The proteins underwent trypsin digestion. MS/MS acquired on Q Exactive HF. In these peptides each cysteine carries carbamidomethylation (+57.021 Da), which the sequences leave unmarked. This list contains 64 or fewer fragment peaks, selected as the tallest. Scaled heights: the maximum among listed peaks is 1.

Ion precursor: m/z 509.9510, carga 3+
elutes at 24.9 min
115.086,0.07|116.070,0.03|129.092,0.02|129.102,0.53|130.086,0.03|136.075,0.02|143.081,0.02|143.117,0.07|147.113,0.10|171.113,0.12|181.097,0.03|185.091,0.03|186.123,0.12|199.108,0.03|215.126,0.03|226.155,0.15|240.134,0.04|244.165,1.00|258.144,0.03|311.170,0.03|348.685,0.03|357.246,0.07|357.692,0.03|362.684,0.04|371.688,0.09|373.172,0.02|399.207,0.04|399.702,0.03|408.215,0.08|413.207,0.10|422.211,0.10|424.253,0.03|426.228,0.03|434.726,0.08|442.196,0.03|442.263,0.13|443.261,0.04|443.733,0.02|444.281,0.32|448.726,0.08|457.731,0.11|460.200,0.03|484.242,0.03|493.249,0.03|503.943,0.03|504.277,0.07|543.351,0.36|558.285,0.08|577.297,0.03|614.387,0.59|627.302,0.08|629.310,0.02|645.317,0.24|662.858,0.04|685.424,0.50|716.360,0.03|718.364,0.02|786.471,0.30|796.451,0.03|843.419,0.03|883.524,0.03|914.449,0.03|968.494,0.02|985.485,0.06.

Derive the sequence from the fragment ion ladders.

The precursor appears at m/z 509.9510 with charge 3+; its neutral mass is 1526.831 Da.

We read the y series from the C-terminus, starting from water plus a proton (19.018):
y1 147.113: +128.095 = K
y2 244.165: +97.052 = P
y3 357.246: +113.081 = L/I
y4 444.281: +87.035 = S
y5 543.351: +99.070 = V
y6 614.387: +71.036 = A
y7 685.424: +71.037 = A
y8 786.471: +101.047 = T
y9 883.524: +97.053 = P
From the last y ion to the whole peptide (MH+): 644.31 = a gap that this step does not resolve

The b ions, taken from the N-terminus, build up from a proton (1.007):
b2 186.123: +185.116 = a mass that would fit G + K
b4 443.261: +257.138 = a mass that would fit E + K, or R + T
b5 558.285: +115.024 = D
b6 645.317: +87.032 = S
b8 843.419: +198.102 = a mass that would fit P + T
b9 914.449: +71.030 = A
b10 985.485: +71.036 = A

These steps get as far as <gap 185.116><gap 257.138>DSPTAAVSLPK, leaving the gaps open. L = Leu or Ile.

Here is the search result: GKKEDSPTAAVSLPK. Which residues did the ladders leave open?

185.116 = GK (calculated 185.116)
257.138 = KE (calculated 257.138)
Total: 1526.830 Da calculated, 1526.831 Da from the precursor.

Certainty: 99%
Matched peaks: 115.09 AA-CO internal, 129.10 y1-H2O, 130.09 y1-NH3, 143.08 AA internal, 143.12 AV-CO internal, 147.11 y1, 171.11 AV internal, 181.10 PT-H2O internal, 185.09 SP internal, 186.12 b2, 199.11 PT internal, 226.16 y2-H2O, 240.13 KE-H2O internal, 244.17 y2, 258.14 KE internal, 357.25 y3, 362.68 b7-H2O++, 371.69 b7++, 373.17 KED internal, 413.21 b8-H2O++, 422.21 b8++, 426.23 b4-NH3, 442.26 y9++, 443.26 b4, 444.28 y4, 448.73 b9-H2O++, 457.73 b9++, 460.20 KEDS internal, 484.24 b10-H2O++, 493.25 b10++, 503.94 prec-H2O+++, 504.28 prec-NH3+++, 543.35 y5, 558.29 b5, 577.30 b12-H2O++, 614.39 y6, 627.30 b6-H2O, 645.32 b6, 662.86 y13-H2O++, 685.42 y7, 786.47 y8, 843.42 b8, 883.52 y9, 914.45 b9, 985.49 b10